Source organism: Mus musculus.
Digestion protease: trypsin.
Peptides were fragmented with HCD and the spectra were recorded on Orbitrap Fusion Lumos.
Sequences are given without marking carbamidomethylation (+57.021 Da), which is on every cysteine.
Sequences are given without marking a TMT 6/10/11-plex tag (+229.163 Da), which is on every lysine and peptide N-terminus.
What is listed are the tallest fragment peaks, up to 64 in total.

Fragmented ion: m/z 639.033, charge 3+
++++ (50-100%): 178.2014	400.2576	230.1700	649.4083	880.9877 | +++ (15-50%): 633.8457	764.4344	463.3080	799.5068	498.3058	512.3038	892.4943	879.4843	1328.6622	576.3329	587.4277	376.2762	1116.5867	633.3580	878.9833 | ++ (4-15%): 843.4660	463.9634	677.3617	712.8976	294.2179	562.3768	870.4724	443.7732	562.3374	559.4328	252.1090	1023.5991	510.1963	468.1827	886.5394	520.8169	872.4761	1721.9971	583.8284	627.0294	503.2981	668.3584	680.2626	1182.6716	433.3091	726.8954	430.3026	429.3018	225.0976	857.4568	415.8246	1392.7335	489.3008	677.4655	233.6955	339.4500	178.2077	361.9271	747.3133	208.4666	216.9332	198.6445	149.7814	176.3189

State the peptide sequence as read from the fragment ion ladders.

With a charge of 3+, the precursor at m/z 639.033 amounts to 1914.077 Da as a neutral molecule.

The y ions, taken from the C-terminus, build up from water plus a proton (19.018):
y1 376.2762: +357.2584 = K(+229.16)
y2 463.3080: +87.0318 = S
y3 562.3768: +99.0688 = V
y4 649.4083: +87.0315 = S
y5 764.4344: +115.0261 = D
y6 892.4943: +128.0599 = Q
y8 1116.5867: +224.0924 = a gap consistent with H + S
y10 1328.6622: +212.0755 = a gap consistent with D + P
Subtracting the last y ion from MH+: 586.42 = K(+229.16) with the terminal +229.16

The b ions, taken from the N-terminus, build up from a proton (1.007):
b1 587.4277: +586.4204 = K(+229.16) with the terminal +229.16
b3 799.5068: +212.0791 = a gap consistent with D + P
b4 886.5394: +87.0326 = S
b5 1023.5991: +137.0597 = H

Sequence with mass gaps: K(212.0791 Da)SHQDSVSK.

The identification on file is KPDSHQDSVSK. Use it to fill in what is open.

PD weighs 212.080, for the gap of 212.0791.
The peptide's calculated mass is 1914.078 Da.

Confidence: 0.99
Peaks accounted for:
400.26 b3 2+
230.17 whole tag
649.41 y4
633.85 b7 2+
764.43 y5
463.31 y2
799.51 b3
512.30 b5 2+
892.49 y6
1328.66 y10
576.33 b6 2+
587.43 b1
376.28 y1
1116.59 y8
633.36 precursor-NH3 3+
677.36 b8 2+
294.22 b1 2+
562.38 y3
443.77 b4 2+
559.43 a1
1023.60 b5
468.18 int DSHQ
886.54 b4
503.30 b5-H2O 2+
668.36 b8-H2O 2+
680.26 int PDSHQD
726.90 b9 2+
225.10 int SH